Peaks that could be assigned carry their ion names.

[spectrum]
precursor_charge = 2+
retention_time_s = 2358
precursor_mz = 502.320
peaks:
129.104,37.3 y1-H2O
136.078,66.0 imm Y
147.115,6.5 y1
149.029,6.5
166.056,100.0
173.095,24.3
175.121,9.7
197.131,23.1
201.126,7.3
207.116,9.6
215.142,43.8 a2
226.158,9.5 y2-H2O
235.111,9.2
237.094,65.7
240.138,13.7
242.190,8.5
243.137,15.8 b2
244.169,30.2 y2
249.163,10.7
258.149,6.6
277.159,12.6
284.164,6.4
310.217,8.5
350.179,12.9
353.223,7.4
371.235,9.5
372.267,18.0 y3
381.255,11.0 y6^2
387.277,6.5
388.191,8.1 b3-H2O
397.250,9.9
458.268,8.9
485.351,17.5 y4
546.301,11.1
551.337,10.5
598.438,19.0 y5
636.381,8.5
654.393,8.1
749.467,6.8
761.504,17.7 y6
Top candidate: ELYLIKPK, firm
Modifications: none | Share of listed intensity explained: 42% | Backbone bonds with an ion: 6 of 7 | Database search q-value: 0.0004 | Observed mass: 1002.625 Da | Order not shown by the fragments: E1-L2

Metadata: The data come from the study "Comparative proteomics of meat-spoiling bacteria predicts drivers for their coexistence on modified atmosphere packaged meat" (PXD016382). The digest was prepared with trypsin. Mass spectrometer Q Exactive HF-X, fragmentation HCD.